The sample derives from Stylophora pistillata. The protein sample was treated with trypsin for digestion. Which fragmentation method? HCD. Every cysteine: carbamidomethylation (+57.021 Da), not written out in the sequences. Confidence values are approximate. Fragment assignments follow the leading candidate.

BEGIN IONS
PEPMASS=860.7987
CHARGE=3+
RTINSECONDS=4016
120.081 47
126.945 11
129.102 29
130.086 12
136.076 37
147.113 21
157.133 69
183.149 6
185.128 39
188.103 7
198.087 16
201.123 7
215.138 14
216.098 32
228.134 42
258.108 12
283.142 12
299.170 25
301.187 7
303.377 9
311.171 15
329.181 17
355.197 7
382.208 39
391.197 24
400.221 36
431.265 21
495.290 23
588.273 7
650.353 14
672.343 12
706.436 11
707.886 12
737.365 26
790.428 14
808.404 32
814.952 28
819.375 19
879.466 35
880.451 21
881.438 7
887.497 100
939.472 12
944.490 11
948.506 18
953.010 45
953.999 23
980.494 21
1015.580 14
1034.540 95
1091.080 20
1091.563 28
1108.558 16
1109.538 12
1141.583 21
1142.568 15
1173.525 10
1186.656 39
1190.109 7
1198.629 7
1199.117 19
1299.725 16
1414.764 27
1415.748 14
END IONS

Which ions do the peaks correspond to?
147.113 -> y1 | 887.497 -> y8 | 1186.656 -> y11 | 1414.764 -> y13 | 707.886 -> y13++ | 814.952 -> y15++ | 879.466 -> y16++ | 953.010 -> y17++ | 1034.540 -> y18++ | 1091.080 -> y19++ | 1198.629 -> y21++ | 185.128 -> b2 | 299.170 -> b3 | 400.221 -> b4 | 944.490 -> b17++ | 129.102 -> y1-H2O | 130.086 -> y1-NH3 | 1190.109 -> y21-NH3++ | 382.208 -> b4-H2O | 495.290 -> b5-H2O | 157.133 -> a2 | 188.103 -> internal-NT-CO | 198.087 -> internal-NT-H2O | 215.138 -> internal-TL | 216.098 -> internal-NT | 228.134 -> internal-LN | 311.171 -> internal-LNT-H2O | 329.181 -> internal-LNT | 120.081 -> immonium F | 136.076 -> immonium Y

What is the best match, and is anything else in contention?
#1 ALNTLYFETIDLGNKPPYVANVK (confident)

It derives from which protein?
Extended synaptotagmin-3 (esyt3, A0A2B4RT08), residues 145 to 167.

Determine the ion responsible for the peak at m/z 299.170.
At m/z 299.170: b3, corresponding to the first 3 residues (ALN), charge 1+.

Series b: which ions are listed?
b2, b3, b4 and b17.